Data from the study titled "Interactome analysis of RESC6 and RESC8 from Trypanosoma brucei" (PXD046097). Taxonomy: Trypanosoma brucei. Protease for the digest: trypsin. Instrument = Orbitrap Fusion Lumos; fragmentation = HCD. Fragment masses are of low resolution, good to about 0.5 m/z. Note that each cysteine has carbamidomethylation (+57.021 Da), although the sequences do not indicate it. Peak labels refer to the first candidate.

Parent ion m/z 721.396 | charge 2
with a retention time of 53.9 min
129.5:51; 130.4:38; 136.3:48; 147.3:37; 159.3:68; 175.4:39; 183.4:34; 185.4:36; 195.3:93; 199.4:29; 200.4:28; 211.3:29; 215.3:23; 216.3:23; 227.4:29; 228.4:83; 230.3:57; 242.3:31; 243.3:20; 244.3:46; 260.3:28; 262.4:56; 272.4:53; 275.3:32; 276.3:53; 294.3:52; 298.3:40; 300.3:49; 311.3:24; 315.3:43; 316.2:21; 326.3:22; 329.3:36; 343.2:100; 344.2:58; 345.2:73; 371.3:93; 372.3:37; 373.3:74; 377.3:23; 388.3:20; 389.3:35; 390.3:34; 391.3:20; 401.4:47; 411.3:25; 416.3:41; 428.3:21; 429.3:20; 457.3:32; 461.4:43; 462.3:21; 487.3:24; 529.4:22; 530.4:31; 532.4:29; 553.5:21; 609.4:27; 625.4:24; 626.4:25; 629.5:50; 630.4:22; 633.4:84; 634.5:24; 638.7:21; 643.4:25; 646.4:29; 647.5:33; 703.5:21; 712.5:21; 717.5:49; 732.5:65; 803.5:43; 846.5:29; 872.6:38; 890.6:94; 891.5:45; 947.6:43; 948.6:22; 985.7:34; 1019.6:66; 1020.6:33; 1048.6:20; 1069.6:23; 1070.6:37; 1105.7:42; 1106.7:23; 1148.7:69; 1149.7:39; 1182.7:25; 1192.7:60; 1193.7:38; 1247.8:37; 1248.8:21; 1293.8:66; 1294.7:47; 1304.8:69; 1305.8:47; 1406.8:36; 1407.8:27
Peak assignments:
ion	m/z
y3	401.4
y5	629.5
y7	872.6
y8	985.7
y9	1148.7
y10	1247.8
y11	1304.8
b2	195.3
b3	294.3
b4	457.3
prec-H2O(2+)	712.5
y5 M+1	630.4
y9 M+1	1149.7
y10 M+1	1248.8
y11 M+1	1305.8
ID: HGVYIQDLDLLR
Assignment confidence: confident, 99%
Elemental formula: C65H104N18O19 | Calculated monoisotopic mass: 1440.7725 Da | Explained intensity: 17% | Cleavages seen: 7 of 11 | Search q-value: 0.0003 | Organism: Trypanosoma brucei | Observed mass: 1440.777 Da